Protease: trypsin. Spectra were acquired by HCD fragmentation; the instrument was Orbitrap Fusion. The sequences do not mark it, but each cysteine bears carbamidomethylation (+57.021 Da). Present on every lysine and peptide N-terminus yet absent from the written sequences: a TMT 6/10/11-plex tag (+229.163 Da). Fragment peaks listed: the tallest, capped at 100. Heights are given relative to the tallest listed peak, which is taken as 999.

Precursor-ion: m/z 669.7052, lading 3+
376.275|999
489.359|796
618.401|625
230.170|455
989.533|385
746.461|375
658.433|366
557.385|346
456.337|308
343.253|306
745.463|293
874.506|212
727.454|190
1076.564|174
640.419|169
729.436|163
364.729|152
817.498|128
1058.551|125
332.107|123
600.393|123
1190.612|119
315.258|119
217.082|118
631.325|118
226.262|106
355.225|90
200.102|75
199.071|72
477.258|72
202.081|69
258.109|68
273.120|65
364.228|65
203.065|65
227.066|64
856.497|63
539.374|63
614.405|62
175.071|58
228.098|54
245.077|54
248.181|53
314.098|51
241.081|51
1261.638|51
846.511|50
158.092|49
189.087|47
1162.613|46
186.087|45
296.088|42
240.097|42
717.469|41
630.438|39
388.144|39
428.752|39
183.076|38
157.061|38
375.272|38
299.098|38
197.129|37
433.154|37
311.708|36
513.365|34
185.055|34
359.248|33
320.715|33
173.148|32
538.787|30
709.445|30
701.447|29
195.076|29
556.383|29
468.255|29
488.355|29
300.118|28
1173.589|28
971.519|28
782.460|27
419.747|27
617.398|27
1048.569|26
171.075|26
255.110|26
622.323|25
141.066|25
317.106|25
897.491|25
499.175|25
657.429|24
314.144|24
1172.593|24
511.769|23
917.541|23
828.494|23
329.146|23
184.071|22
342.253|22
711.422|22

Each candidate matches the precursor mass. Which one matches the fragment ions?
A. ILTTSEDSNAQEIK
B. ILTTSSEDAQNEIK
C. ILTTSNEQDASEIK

It's A: ILTTSEDSNAQEIK.

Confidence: 99%
Assignments: 376.275 is y1; 489.359 is y2; 618.401 is y3; 746.461 is y4; 817.498 is y5; 343.253 is b1; 456.337 is b2; 557.385 is b3; 658.433 is b4; 745.463 is b5; 874.506 is b6; 989.533 is b7; 1076.564 is b8; 1190.612 is b9; 1261.638 is b10; 359.248 is y1-NH3; 600.393 is y3-H2O; 729.436 is y4-NH3; 364.729 is y4-H2O++; 539.374 is b3-H2O; 640.419 is b4-H2O; 727.454 is b5-H2O; 856.497 is b6-H2O; 971.519 is b7-H2O; 1058.551 is b8-H2O; 1172.593 is b9-H2O; 1173.589 is b9-NH3; 315.258 is a1; 630.438 is a4; 717.469 is a5; 846.511 is a6; 1048.569 is a8; 1162.613 is a9; 158.092 is int. NA-CO; 171.075 is int. TS-H2O; 175.071 is int. DS-CO; 184.071 is int. SN-H2O; 185.055 is int. DS-H2O; 186.087 is int. NA; 189.087 is int. TS; 199.071 is int. SE-H2O; 200.102 is int. AQ; 202.081 is int. SN; 203.065 is int. DS; 217.082 is int. SE; 227.066 is int. ED-H2O; 240.097 is int. QE-H2O; 245.077 is int. ED; 255.110 is int. SNA-H2O; 258.109 is int. QE; 273.120 is int. SNA; 299.098 is int. DSN-H2O; 314.098 is int. SED-H2O; 314.144 is int. NAQ; 317.106 is int. DSN; 329.146 is int. AQE; 332.107 is int. SED; 388.144 is int. DSNA; 433.154 is int. TSED; 230.170 is cleaved tag